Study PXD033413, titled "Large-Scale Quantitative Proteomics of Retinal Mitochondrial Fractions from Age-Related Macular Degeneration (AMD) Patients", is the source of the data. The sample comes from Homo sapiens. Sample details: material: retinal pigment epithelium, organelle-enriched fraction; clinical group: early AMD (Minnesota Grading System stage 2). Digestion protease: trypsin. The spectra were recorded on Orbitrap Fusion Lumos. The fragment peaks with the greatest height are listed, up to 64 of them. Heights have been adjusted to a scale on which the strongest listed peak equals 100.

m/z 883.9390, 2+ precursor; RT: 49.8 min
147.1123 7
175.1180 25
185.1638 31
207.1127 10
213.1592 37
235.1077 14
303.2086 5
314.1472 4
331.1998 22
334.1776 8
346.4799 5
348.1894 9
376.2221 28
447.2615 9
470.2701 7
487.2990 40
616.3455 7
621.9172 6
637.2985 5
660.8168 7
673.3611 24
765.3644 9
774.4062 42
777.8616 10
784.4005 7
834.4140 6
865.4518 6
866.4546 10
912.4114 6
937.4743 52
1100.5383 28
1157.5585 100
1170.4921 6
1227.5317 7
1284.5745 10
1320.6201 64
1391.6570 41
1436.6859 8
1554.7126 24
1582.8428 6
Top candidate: VLYAYGYYTGEPSKR - confident, 99%
Formula: C83H119N19O24 | Calculated mass: 1765.8675 Da | Intensity explained: 82% | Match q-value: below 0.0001 | From protein: Glutathione S-transferase 3, mitochondrial (MGST3, O14880) | Taxon: Homo sapiens | Order taken from the database: P12-S13
Matched peaks:
147.1123 7 ?
175.1180 25 y1
185.1638 31 a2
207.1127 10 int(YA-CO)
213.1592 37 b2
235.1077 14 int(YA)
303.2086 5 y2
314.1472 4 ?
331.1998 22 ?
334.1776 8 ?
346.4799 5 ?
348.1894 9 int(LYA)
376.2221 28 b3
447.2615 9 b4
470.2701 7 y4-NH3
487.2990 40 y4
616.3455 7 y5
621.9172 6 ?
637.2985 5 ?
660.8168 7 y11 2+
673.3611 24 y6
765.3644 9 ?
774.4062 42 y7
777.8616 10 y13 2+
784.4005 7 ?
834.4140 6 y14 2+
865.4518 6 ?
866.4546 10 ?
912.4114 6 ?
937.4743 52 y8
1100.5383 28 y9
1157.5585 100 y10
1170.4921 6 ?
1227.5317 7 ?
1284.5745 10 ?
1320.6201 64 y11
1391.6570 41 y12
1436.6859 8 ?
1554.7126 24 y13
1582.8428 6 ?